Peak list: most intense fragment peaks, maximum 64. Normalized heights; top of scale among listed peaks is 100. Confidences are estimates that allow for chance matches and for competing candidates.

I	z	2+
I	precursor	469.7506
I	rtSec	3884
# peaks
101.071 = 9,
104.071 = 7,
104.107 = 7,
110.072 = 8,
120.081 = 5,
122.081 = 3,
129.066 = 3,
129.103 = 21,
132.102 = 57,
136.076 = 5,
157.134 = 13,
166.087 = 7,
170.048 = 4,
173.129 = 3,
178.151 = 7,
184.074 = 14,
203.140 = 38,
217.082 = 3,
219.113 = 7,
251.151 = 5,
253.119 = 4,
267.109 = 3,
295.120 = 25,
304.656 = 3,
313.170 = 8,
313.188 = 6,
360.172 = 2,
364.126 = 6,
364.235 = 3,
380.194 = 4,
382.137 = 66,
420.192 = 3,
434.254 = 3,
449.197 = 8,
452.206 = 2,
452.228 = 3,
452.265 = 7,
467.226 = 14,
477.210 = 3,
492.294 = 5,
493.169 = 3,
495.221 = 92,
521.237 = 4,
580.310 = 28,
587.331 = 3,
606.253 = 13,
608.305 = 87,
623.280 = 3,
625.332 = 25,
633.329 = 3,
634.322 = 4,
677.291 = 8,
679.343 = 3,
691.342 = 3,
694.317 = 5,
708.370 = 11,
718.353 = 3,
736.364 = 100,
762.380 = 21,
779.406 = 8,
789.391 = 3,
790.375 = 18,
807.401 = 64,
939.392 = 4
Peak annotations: 101.071 = immonium Q; 110.072 = immonium H; 132.102 = y(1); 203.140 = y(2); 217.082 = a(2); 251.151 = int(HL); 267.109 = int(EH); 304.656 = b(5) 2+; 313.188 = y(3)-H2O; 360.172 = b(6)-NH3 2+; 364.126 = b(3)-H2O; 364.235 = int(HLL); 380.194 = int(EHL); 382.137 = b(3); 467.226 = a(4); 477.210 = b(4)-H2O; 492.294 = int(HLLQ); 495.221 = b(4); 580.310 = a(5); 608.305 = b(5); 708.370 = a(6); 718.353 = b(6)-H2O; 736.364 = b(6); 779.406 = a(7); 789.391 = b(7)-H2O; 790.375 = b(7)-NH3; 807.401 = b(7)
Call: DEHLLQAI
ID confidence: 0.98
Could also be: nothing close
Calculated mass: 937.4869 Da
Precursor mass error: -0.3 ppm
Explained intensity: 70%
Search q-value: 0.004
Source protein: Phosphatidylinositol-3,5-bisphosphate 3-phosphatase MTMR6 (MTMR6, Q9Y217)
Location: 217-224
Precursor neutral mass: 937.487 Da
Order not shown by the fragments: D1-H3

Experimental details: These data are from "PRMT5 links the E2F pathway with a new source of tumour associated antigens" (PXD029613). Biological source: Homo sapiens. The samples were not digested with a protease. Measured on Orbitrap Fusion Lumos.